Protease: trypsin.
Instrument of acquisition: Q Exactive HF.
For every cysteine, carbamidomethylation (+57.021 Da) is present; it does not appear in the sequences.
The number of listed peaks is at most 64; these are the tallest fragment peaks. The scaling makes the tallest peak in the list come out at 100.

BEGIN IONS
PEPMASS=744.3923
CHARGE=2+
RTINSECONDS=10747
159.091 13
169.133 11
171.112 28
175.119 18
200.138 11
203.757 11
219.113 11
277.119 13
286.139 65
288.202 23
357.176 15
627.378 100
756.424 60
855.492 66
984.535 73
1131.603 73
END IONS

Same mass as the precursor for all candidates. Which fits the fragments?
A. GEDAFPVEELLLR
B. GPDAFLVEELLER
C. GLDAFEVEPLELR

Answer: C
For the b and y ions, the match counts are 2 for A, 1 for B and 10 for C.

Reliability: confident
Peak identities: 627.378 (y5) | 1131.603 (y9) | 984.535 (y8) | 855.492 (y7) | 286.139 (b3) | 756.424 (y6) | 171.112 (b2) | 288.202 (y2) | 175.119 (y1) | 357.176 (b4) | 277.119 (internal FE) | 219.113 (internal AF)